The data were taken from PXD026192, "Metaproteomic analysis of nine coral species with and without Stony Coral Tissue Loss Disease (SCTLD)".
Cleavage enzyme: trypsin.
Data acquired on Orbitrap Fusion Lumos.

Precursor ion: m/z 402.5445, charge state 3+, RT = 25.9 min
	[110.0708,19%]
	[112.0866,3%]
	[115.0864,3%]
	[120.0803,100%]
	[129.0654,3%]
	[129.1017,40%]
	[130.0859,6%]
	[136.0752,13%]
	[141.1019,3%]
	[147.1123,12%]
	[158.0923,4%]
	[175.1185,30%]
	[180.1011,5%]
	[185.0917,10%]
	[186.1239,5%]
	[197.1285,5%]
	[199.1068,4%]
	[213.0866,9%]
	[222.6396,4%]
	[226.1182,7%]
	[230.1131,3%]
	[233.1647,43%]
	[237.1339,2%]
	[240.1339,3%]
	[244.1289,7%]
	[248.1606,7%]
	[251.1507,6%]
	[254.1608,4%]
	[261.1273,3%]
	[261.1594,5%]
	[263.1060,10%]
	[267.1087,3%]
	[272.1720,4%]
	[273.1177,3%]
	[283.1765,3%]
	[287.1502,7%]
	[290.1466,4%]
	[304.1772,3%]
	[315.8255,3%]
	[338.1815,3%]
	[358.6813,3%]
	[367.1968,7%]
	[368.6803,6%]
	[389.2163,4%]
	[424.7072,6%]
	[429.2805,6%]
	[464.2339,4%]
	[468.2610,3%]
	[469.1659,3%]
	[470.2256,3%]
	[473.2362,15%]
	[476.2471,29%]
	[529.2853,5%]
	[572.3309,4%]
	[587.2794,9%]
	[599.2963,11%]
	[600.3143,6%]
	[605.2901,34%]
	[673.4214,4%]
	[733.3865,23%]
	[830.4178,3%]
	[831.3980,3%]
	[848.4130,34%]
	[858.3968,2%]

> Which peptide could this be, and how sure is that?
FLPDKESVDR (very strong, 99%)

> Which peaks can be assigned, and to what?
175.1185 [y1+] | 290.1466 [y2+] | 389.2163 [y3+] | 476.2471 [y4+] | 605.2901 [y5+] | 733.3865 [y6+] | 367.1968 [y6++] | 848.4130 [y7+] | 424.7072 [y7++] | 315.8255 [y8+++] | 261.1594 [b2+] | 473.2362 [b4+] | 158.0923 [y1-NH3+] | 273.1177 [y2-NH3+] | 230.1131 [y4-NH3++] | 587.2794 [y5-H2O+] | 358.6813 [y6-NH3++] | 464.2339 [y8-H2O++] | 233.1647 [a2+] | 185.0917 [int PD-CO] | 213.0866 [int PD] | 244.1289 [int DK] | 470.2256 [int PDKE] | 112.0866 [R-NH3 immonium] | 120.0803 [F immonium]